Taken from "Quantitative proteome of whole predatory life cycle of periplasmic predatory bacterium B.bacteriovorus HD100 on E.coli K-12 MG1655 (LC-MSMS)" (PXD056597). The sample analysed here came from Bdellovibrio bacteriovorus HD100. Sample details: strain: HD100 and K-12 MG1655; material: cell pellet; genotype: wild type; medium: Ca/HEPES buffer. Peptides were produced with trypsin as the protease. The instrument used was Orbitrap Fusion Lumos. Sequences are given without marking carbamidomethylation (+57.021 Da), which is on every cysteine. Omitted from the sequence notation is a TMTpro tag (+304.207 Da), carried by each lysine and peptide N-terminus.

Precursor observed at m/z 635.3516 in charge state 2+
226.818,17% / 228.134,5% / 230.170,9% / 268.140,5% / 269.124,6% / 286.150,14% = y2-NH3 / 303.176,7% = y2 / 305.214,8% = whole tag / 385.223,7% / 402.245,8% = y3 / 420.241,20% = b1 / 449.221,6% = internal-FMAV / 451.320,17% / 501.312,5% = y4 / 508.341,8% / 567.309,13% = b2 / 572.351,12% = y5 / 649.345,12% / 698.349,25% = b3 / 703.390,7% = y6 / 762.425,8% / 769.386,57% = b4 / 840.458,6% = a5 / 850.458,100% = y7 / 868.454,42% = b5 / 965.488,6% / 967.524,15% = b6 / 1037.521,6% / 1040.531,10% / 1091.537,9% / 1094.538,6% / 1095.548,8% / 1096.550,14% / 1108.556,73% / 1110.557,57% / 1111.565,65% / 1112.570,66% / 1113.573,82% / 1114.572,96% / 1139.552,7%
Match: DFMAVVQR (0.99)
Mods: only the fixed ones
Calculated mass: 1268.6872 Da
Precursor error: +1.2 ppm
Bond coverage: 6 of 7
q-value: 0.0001
Protein: 3,4-dihydroxy-2-butanone 4-phosphate synthase (ribA, Q6MIV8)
Protein positions: 264-271
Neutral mass: 1268.689 Da